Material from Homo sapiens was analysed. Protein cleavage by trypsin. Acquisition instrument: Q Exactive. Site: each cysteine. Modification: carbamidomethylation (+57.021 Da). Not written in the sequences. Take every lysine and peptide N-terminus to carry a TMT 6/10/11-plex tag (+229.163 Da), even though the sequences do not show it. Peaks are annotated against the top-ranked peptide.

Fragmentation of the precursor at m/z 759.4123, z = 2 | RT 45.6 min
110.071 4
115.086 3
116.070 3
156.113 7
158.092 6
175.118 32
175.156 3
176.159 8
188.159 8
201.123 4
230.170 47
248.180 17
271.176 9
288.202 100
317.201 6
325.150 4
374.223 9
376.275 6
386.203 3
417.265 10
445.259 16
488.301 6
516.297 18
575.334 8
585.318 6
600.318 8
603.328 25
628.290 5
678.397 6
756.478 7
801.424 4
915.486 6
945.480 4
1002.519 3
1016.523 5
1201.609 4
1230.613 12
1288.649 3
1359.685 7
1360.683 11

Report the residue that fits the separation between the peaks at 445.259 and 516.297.
Delta = 71.038; match: alanine (A) (residue mass 71.037).

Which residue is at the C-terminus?
Arginine (R)

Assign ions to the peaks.
y1	175.118
y2	288.202
y9	915.486
y10	1002.519
y13	1201.609
b1	317.201
b2	374.223
b3	445.259
b4	516.297
b5	603.328
b7	801.424
b9	945.480
b10	1016.523
b12	1230.613
y1-NH3	158.092
y2-NH3	271.176
y3-NH3	386.203
b5-H2O	585.318
a3	417.265
a4	488.301
a5	575.334
cleaved tag	230.170

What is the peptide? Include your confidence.
SGAASPTGSAVDIR
Posterior probability: 99%
Alternatives: none

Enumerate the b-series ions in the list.
b1, b2, b3, b4, b5, b7, b9, b10 and b12.